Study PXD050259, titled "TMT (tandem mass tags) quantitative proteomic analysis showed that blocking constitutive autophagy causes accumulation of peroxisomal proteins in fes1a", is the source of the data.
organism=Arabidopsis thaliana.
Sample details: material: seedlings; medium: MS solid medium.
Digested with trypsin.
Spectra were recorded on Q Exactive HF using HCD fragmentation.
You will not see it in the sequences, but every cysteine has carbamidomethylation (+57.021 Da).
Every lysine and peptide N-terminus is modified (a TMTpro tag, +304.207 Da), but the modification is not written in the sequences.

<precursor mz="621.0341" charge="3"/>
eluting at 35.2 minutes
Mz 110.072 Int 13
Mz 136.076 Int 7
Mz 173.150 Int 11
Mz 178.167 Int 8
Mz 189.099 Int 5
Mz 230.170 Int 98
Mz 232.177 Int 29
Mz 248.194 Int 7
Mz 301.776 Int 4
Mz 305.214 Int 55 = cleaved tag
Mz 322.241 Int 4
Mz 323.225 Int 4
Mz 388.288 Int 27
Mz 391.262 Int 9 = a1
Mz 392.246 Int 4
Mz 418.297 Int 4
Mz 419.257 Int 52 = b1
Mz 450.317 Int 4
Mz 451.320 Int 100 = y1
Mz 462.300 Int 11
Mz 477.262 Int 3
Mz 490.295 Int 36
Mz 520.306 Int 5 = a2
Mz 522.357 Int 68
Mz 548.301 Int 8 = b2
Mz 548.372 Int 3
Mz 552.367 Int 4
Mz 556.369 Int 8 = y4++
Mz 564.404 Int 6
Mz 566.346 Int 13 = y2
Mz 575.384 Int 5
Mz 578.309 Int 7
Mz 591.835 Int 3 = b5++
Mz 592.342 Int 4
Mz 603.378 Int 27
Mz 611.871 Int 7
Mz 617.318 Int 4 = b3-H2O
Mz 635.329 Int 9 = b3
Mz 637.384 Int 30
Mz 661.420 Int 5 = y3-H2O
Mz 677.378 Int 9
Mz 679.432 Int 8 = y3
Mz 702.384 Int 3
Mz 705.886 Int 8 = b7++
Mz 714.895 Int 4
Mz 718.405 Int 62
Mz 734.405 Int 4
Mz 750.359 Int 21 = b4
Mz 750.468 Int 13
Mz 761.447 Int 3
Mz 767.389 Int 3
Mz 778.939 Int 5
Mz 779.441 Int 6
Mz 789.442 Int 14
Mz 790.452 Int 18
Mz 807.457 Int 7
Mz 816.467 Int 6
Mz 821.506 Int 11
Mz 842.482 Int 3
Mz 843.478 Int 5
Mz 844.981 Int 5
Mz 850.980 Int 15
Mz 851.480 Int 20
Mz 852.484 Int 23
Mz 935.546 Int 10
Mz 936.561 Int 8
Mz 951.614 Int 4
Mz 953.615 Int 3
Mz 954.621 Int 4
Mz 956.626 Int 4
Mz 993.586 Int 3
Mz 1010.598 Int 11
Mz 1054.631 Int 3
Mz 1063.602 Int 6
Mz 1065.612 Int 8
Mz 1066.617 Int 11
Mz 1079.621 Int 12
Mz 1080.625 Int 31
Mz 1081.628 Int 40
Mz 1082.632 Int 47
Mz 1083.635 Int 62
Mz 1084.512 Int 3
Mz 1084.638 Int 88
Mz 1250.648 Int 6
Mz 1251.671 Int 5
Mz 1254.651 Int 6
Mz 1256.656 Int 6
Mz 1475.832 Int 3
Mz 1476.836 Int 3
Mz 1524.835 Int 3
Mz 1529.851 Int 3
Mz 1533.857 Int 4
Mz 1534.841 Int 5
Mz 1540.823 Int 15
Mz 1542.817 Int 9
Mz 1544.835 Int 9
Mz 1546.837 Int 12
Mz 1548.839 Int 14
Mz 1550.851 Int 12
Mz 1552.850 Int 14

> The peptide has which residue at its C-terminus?
Lysine [K].

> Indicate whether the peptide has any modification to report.
Modifications to report: none.

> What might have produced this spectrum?
* NESDKLDK (almost certain)

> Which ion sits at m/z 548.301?
m/z 548.301, ion b2, the first 2 residues (NE), charge 1+.

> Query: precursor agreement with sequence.
The m/z calculates to 621.0331, so the error is +1.6 ppm.

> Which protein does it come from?
Nodulin-related protein 2 (At1g13930, Q9XI93), residues 57 to 64 (other genes whose proteins hold it: 1).